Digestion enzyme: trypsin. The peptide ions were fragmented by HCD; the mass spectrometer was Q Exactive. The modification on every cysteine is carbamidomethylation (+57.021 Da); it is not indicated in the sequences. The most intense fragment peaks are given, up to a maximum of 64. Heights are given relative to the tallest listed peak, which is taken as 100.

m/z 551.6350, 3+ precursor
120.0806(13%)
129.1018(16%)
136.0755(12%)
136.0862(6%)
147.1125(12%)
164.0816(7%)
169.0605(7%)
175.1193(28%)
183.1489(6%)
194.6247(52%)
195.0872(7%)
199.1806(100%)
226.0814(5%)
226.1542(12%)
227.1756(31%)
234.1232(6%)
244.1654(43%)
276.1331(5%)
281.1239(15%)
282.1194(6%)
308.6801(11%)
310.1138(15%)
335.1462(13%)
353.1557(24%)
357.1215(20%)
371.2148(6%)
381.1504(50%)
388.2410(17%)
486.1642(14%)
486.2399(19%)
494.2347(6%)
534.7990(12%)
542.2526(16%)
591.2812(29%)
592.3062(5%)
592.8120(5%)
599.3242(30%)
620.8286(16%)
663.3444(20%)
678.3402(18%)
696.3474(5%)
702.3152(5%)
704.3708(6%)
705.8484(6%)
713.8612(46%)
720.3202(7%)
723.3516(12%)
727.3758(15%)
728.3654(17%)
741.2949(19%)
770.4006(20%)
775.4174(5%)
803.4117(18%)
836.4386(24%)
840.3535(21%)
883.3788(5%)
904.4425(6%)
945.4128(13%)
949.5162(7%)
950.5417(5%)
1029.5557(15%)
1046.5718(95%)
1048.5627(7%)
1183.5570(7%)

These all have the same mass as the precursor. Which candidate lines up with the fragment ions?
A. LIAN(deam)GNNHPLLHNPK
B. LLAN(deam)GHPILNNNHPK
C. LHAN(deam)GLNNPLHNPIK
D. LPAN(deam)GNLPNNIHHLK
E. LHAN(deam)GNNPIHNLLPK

The peptide is LLAN(deam)GHPILNNNHPK (B).

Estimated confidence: confident
What each peak is: {"y1-H2O": 129.1018, "y1": 147.1125, "a2": 199.1806, "y2-H2O": 226.1542, "b2": 227.1756, "y2": 244.1654, "int(N(deam)GH)": 310.1138, "int(AN(deam)GH)": 381.1504, "y11^2": 620.8286, "y12^2": 678.3402, "b7": 704.3708, "y13^2": 713.8612, "y6": 723.3516, "y14^2": 770.4006, "y7": 836.4386, "y8": 949.5162, "y9": 1046.5718}